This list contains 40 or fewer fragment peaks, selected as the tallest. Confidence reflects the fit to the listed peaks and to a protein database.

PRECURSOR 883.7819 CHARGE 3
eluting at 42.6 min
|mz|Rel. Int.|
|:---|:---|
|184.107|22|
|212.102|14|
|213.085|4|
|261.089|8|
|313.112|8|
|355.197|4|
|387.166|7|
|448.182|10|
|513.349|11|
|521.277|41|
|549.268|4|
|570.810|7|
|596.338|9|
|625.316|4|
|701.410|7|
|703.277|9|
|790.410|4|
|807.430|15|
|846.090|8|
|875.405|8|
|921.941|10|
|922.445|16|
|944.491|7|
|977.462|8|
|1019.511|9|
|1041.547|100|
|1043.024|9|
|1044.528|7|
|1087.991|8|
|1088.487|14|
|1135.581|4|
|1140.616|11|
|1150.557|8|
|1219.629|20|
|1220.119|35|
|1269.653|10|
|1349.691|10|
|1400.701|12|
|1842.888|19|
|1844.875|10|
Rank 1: NPPGTVIQPDMVMEVPNEGMPIKR
Posterior probability: 0.90
Molecular formula: C114H189N31O35S3
Precursor mass error: +4.3 ppm
Explained intensity: 70%
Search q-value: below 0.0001
Order not shown by the fragments: N1-P2, P3-Q8, P9-D10, N17-E18, G19-M20, P21-R24
Ions assigned:
| m/z | ion |
|---|---|
| 184.107 | a2 |
| 212.102 | b2 |
| 213.085 | internal PD |
| 261.089 | internal ME |
| 355.197 | internal PGTV |
| 513.349 | y4 |
| 521.277 | y9^2 |
| 549.268 | b6-17 |
| 570.810 | y10^2 |
| 596.338 | internal PGTVIQ |
| 701.410 | y6 |
| 703.277 | internal PDMVME |
| 790.410 | b8-17 |
| 807.430 | b8 |
| 921.941 | y16^2 |
| 922.445 | y16^2 isotope |
| 944.491 | y8 |
| 977.462 | y17-17^2 |
| 1019.511 | b10 |
| 1041.547 | y9 |
| 1140.616 | y10 |
| 1150.557 | b11 |
| 1269.653 | y11 |
| 1400.701 | y12 |
| 1842.888 | y16 |

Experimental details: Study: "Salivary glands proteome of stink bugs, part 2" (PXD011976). The specimen is from Nezara viridula. Experimental condition: material: salivary glands; sex and stage: mature female; extract: soluble protein extract, trypsin digest. enzyme=trypsin. Instrument of acquisition: Q Exactive Plus.